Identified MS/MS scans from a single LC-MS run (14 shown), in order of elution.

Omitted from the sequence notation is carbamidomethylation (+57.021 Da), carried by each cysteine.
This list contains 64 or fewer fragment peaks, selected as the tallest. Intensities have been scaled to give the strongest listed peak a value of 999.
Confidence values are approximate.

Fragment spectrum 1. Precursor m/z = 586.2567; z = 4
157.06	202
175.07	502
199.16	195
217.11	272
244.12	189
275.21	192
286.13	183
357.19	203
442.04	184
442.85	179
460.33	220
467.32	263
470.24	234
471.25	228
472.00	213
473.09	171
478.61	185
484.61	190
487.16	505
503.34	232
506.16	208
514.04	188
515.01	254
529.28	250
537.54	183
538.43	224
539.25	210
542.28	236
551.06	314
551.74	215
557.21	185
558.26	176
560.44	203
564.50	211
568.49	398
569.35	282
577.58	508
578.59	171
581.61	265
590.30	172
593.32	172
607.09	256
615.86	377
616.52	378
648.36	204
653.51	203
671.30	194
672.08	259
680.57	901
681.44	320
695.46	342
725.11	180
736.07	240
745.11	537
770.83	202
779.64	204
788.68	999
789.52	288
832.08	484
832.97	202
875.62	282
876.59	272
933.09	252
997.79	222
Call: SSSSEDSSSEEEEGQRQPMKK, probability 0.99
Chemical formula: C90H148N28O43S; Protein's organism: Mus musculus
What each peak is:
788.68	y13^2
680.57	y11^2
745.11	y12^2
175.07	b2
832.08	y14^2
615.86	y10^2
875.62	y15^2
933.09	y16^2
503.34	y4
997.79	y17^2
157.06	b2-H2O
275.21	y2
244.12	b3-H2O
593.32	b6

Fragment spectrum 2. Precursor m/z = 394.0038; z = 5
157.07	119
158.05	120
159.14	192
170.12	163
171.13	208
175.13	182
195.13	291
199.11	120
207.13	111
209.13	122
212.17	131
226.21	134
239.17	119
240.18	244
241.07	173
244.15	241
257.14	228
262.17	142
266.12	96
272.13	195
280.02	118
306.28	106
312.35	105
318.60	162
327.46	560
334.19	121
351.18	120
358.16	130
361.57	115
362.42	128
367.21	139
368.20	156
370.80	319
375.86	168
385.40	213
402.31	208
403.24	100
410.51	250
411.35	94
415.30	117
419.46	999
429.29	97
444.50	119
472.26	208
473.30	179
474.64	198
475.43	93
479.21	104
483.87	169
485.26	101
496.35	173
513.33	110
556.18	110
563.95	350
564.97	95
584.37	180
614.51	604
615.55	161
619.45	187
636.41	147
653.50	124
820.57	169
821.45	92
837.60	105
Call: KQQQEPTCEPSPKRPR, probability 0.99
Chemical formula: C81H136N28O27S; Protein's organism: Mus musculus
What each peak is:
419.46	y7^2
614.51	y10^2
327.46	y5^2
563.95	y9^2
257.14	b2 or b4^2
272.13	y2
175.13	y1
483.87	y8^2
368.20	b3-NH3
367.21	b3-H2O
653.50	y5
239.17	b2-H2O
556.18	y4 or b9-H2O^2
513.33	b4
837.60	y7

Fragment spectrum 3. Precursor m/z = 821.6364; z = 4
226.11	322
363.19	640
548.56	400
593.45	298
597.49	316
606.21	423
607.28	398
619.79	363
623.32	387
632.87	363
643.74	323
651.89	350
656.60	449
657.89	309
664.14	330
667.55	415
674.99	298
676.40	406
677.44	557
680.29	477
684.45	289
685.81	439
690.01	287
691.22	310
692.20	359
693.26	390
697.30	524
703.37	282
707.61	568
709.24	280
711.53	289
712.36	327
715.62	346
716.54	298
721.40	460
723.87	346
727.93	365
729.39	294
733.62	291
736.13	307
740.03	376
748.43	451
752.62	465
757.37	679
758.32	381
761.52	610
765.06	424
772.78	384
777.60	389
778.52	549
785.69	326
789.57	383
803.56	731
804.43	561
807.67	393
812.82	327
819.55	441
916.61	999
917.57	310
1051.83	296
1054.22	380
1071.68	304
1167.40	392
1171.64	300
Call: LANHDEGSDDEEEETPKKQNTPAASTTQLK, probability 0.90
Chemical formula: C134H215N39O57; Protein's organism: Mus musculus
What each peak is:
916.61	y9
677.44	y6
680.29	b6
721.40	b13^2
748.43	y7
819.55	y8
917.57	y9 isotope

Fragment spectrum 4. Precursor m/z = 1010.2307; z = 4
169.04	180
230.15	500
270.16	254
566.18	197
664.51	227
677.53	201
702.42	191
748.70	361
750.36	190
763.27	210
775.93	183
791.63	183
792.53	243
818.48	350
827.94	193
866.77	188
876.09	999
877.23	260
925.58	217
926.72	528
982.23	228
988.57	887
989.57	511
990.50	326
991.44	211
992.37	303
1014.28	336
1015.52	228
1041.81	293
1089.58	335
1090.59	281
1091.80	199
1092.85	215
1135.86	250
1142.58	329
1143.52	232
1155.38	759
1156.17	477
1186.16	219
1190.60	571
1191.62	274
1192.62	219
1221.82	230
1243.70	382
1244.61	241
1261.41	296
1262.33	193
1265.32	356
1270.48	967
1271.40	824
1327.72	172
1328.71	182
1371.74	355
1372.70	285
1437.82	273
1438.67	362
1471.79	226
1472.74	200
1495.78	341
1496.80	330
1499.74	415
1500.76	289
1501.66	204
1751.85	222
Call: TQSEESRPQSLQQPATSTTETPASPAHTTPQTQNTSGR, probability 0.99
Chemical formula: C163H265N53O67; Protein's organism: Mus musculus
What each peak is:
876.09	y17^2
1270.48	y25^2 or y36^3
988.57	y9
1155.38	y33^3
1190.60	y11
989.57	y9 isotope
230.15	b2
1499.74	b13
1243.70	b11
748.70	y14^2
1371.74	b12
818.48	b7
1495.78	y14
1089.58	y10
1496.80	y14 isotope
1041.81	y20^2
1500.76	b13 isotope
1372.70	b12 isotope
1090.59	y10 isotope
1191.62	y11 isotope
1135.86	y22^2 or b21-H2O^2
1244.61	b11 isotope
1221.82	y24^2
982.23	y19-H2O^2
664.51	y12^2
1471.79	a13
1751.85	b16-NH3
1186.16	y23^2
1092.85	b31^3
763.27	y7
750.36	b13^2
1327.72	y12

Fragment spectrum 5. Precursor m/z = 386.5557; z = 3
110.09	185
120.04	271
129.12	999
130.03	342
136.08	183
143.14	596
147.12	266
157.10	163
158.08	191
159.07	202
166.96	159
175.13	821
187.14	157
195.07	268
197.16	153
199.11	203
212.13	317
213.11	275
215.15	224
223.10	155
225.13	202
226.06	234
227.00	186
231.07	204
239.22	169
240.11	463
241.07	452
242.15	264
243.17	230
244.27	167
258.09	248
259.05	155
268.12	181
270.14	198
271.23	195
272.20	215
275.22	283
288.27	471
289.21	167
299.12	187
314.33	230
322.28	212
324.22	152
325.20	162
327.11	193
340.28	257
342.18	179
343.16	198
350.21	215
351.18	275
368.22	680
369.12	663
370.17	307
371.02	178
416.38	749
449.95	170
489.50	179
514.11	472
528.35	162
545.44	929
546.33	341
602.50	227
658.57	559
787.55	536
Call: EEVGVEVKLR, probability 0.90; IQEELEKLR, probability 0.05
More than one sequence is compatible with the scan.
Chemical formula: C50H88N14O17; Protein's organism: Mus musculus
What each peak is for the first candidate:
175.13	y1
416.38	y3
288.27	y2
340.28	b3-H2O
322.28	b6^2
231.07	a2
158.08	y1-NH3
157.10	y1-H2O

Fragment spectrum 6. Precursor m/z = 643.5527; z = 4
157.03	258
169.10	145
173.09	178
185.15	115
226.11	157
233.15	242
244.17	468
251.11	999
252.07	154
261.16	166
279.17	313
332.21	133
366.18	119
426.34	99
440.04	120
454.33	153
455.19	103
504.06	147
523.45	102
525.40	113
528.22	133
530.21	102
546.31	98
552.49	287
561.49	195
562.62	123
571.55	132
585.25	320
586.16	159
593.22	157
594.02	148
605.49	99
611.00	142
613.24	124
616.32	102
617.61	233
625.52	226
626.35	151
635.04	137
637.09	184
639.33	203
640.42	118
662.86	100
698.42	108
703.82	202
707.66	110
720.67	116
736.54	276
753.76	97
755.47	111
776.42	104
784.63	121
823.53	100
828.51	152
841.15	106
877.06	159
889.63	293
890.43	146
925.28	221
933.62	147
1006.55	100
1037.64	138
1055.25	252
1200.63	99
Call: DYSPPYAPSHQQYSSSHNAPLPK, probability 0.99
Chemical formula: C115H163N31O37; Protein's organism: Mus musculus
What each peak is:
251.11	a2
244.17	y2
279.17	b2
889.63	y16^2 or b16-H2O^2
1055.25	y19^2
925.28	y17^2
261.16	b2-H2O
226.11	y2-H2O
454.33	y4
1037.64	y10
366.18	b3
525.40	y5
841.15	y15^2
776.42	y7
1006.55	y18^2
1200.63	y11

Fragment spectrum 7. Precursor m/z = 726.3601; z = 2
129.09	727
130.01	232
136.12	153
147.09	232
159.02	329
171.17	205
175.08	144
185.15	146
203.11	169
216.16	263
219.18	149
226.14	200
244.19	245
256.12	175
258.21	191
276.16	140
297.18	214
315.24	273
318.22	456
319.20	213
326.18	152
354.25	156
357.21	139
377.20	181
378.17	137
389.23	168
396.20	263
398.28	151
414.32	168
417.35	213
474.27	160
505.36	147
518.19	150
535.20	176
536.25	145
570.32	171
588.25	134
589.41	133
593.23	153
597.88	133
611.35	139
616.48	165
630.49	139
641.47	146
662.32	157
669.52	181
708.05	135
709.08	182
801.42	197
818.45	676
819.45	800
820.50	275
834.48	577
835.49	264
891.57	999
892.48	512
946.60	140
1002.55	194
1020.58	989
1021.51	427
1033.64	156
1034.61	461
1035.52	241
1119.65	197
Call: SASSVEGPSGALYAR, probability 0.99
Chemical formula: C61H98N18O23; Protein's organism: Mus musculus
What each peak is:
891.57	y9
1020.58	y10
834.48	y8
892.48	y9 isotope
1021.51	y10 isotope
159.02	b2
315.24	b4-H2O
835.49	y8 isotope
1119.65	y11
1002.55	y10-H2O
414.32	b5-H2O
136.12	imm. Y
593.23	y5
505.36	y4-NH3
175.08	y1

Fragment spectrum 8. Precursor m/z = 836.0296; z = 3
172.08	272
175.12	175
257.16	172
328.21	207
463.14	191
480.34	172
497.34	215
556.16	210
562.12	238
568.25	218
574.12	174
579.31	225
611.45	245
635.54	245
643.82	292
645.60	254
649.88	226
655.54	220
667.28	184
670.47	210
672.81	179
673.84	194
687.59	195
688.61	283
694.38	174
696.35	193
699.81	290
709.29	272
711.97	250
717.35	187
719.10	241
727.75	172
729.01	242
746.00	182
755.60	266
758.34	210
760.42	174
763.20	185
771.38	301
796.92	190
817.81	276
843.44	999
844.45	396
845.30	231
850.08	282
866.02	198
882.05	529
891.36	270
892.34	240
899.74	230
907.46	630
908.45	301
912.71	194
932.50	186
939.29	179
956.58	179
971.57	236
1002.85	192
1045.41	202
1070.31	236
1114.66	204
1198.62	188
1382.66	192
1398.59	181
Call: GNNNNVMSNYEAYKPSTGAM(+15.99)GDR, probability 0.90
Chemical formula: C101H156N32O39S2; Protein's organism: Mus musculus
What each peak is:
907.46	y9
882.05	y16^2
908.45	y9 isotope
699.81	y13^2
172.08	b2
635.54	y12^2
971.57	b18^2
1198.62	y11
1398.59	y13
175.12	y1

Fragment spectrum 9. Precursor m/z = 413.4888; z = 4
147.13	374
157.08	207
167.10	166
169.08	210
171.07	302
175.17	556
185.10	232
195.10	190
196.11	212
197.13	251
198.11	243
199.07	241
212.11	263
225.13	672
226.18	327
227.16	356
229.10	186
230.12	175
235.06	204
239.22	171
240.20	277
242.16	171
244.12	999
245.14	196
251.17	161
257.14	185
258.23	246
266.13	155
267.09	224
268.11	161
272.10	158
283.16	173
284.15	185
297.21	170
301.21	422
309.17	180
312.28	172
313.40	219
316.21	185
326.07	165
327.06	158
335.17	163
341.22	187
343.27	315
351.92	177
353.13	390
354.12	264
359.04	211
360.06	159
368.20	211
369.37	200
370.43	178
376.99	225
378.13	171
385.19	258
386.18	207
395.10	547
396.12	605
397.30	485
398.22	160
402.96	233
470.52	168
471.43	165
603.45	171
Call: SHQEKPNFVIKVPK, probability 0.99
Chemical formula: C76H123N21O20; Protein's organism: Mus musculus
What each peak is:
244.12	y2
225.13	b2
353.13	b3
147.13	y1
343.27	y3
197.13	a2
335.17	b3-H2O

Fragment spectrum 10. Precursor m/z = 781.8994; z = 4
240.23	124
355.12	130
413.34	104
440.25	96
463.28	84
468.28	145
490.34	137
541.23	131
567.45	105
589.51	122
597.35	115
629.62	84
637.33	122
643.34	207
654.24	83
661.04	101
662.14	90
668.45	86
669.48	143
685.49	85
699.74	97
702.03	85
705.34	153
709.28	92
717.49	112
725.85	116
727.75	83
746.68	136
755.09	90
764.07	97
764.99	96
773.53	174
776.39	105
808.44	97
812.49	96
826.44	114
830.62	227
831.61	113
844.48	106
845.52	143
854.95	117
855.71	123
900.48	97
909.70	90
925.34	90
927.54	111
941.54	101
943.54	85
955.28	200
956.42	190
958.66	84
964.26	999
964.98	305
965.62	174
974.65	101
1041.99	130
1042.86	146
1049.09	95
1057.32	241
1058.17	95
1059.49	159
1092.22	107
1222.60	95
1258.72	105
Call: EQDLEGATVVGVPGEEQKAQTQGPSVGKGTK, probability 0.90
Chemical formula: C131H218N38O50; Protein's organism: Mus musculus
What each peak is:
964.26	y19^2
830.62	y9
643.34	y19^3
773.53	y8
1059.49	y11
468.28	b4-H2O
490.34	y5
240.23	b2-H2O
589.51	y6
597.35	b5-H2O
826.44	b8-H2O
831.61	y9 isotope
844.48	b8
1258.72	y13
943.54	b9
958.66	y10

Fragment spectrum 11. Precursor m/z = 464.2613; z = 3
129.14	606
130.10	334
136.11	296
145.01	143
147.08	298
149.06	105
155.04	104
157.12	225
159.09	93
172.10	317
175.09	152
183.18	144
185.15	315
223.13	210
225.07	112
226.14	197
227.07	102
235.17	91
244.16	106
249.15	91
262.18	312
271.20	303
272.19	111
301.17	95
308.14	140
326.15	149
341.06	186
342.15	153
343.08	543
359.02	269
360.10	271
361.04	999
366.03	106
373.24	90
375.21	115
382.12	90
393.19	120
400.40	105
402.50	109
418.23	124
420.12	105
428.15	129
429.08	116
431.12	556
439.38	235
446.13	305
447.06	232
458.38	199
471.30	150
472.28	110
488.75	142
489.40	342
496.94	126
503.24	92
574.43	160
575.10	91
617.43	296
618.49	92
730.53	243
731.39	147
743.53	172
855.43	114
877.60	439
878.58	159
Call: SGVGNVFIKNLDK, probability 0.99
Chemical formula: C62H103N17O19
What each peak is:
129.14	y1-H2O
877.60	y7
489.40	y4
262.18	y2
147.08	y1
617.43	y5
730.53	y6
439.38	y7^2
458.38	precursor-H2O^3
226.14	b3-H2O
574.43	y10^2
878.58	y7 isotope
471.30	y4-H2O
731.39	y6 isotope
375.21	y3
366.03	y6^2
244.16	b3
301.17	b4
618.49	y5 isotope

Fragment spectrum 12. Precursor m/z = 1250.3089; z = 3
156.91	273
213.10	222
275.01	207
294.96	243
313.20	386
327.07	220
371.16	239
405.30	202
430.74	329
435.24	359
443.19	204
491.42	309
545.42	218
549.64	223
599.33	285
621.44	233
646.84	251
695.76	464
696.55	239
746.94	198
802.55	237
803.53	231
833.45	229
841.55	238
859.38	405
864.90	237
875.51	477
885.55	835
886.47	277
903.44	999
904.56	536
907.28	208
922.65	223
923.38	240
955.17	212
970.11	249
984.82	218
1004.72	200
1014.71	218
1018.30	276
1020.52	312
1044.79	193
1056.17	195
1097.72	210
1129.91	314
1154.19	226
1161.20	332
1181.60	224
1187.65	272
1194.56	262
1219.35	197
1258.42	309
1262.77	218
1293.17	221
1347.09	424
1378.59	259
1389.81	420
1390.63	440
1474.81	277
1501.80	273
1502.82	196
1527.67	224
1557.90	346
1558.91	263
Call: RYDPAQATPPPPPLPSQYSQPAPPLSSSSLHIHSK, probability 0.90
Chemical formula: C169H258N46O51; Protein's organism: Mus musculus
What each peak is:
903.44	b8
904.56	b8 isotope
875.51	a8
695.76	y13^2
1390.63	y13 isotope
1389.81	y13
435.24	b3
1557.90	y15
1501.80	b14
1558.91	y15 isotope
1194.56	b11
371.16	y3
802.55	b7
621.44	y5
1181.60	y22^2
549.64	b10^2
1097.72	b10
1502.82	b14 isotope

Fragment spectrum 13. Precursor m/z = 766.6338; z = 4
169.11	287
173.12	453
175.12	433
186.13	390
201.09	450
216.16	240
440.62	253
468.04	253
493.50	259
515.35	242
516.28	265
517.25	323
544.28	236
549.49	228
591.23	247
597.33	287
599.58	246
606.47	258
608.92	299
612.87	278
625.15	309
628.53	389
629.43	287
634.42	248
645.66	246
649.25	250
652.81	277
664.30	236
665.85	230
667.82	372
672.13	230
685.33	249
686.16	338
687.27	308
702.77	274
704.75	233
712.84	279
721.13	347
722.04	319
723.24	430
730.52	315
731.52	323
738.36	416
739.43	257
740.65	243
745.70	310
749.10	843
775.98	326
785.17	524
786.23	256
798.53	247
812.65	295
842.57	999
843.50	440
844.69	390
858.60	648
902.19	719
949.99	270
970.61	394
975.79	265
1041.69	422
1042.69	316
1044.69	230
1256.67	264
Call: AEGENKDQNQFSFQALSQAKPEVTLQR, probability 0.99
Chemical formula: C131H207N39O46; Protein's organism: Mus musculus
What each peak is:
842.57	y7
902.19	y16^2
858.60	y15^2
785.17	y14^2
173.12	a2
201.09	b2
843.50	y7 isotope
175.12	y1
1041.69	y9
970.61	y8
721.13	y13^2
731.52	y19^3
517.25	y4
1042.69	y9 isotope
812.65	b14^2 or y21^3
975.79	y17^2
1256.67	y11
685.33	y12^2

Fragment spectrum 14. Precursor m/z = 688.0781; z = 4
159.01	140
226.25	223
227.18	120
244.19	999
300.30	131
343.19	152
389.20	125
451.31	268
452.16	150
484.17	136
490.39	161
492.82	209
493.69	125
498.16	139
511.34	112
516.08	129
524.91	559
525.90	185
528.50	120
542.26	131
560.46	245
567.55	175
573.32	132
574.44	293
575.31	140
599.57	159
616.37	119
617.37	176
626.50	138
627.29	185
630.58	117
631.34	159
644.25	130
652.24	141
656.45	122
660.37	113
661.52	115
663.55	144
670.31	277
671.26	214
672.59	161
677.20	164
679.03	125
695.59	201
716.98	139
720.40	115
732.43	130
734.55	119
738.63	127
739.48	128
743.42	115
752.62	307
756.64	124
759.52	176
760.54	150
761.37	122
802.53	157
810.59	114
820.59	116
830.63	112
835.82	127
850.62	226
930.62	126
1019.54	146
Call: AFDRHCNM(+15.99)VLENVKEMWTEVPK, probability 0.99
Chemical formula: C119H185N33O36S3; Protein's organism: Mus musculus
What each peak is:
244.19	y2
524.91	b8^2
752.62	b12^2
574.44	b9^2 or y9^2
451.31	b7^2
695.59	b11^2
627.29	b5
759.52	y6
490.39	b4
343.19	y3
1019.54	y8
159.01	imm. W
573.32	y5
930.62	b15^2

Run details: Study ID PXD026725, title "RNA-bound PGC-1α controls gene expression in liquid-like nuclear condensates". Organism(s): Mus musculus. The proteins were cleaved with trypsin. Expect fragment mass errors of up to 0.5 m/z.